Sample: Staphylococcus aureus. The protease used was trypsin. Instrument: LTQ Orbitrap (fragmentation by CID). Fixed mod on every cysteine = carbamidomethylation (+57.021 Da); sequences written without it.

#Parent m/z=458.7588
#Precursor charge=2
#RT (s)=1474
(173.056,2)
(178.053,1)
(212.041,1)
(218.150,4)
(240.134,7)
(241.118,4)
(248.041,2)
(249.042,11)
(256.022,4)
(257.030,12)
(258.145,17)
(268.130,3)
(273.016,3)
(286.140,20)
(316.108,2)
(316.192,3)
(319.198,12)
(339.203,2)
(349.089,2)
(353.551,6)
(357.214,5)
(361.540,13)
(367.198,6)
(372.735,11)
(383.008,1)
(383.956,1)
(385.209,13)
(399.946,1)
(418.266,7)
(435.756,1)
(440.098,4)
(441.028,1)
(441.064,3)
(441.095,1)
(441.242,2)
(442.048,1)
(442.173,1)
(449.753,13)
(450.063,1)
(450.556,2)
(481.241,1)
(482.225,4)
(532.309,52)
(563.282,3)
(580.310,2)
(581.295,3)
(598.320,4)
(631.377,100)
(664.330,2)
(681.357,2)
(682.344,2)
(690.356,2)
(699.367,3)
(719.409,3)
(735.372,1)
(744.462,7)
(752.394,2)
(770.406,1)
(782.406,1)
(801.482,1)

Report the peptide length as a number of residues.
9 amino acid residues.

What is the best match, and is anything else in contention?
1. N(deam)GIVNVTAK (99%)

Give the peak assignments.
173.056 b2
218.150 y2
258.145 a3
268.130 b3-H2O
286.140 b3
316.192 y6(2+)
319.198 y3
357.214 a4
367.198 b4-H2O
372.735 y7(2+)
385.209 b4
418.266 y4
449.753 p-H2O(2+)
481.241 b5-H2O
482.225 b5-NH3
532.309 y5
580.310 b6-H2O
581.295 b6-NH3
598.320 b6
631.377 y6
681.357 b7-H2O
682.344 b7-NH3
699.367 b7
744.462 y7
752.394 b8-H2O
770.406 b8
801.482 y8

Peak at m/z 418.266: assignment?
m/z 418.266 corresponds to y4, i.e. the last 4 residues (VTAK), charge 1+.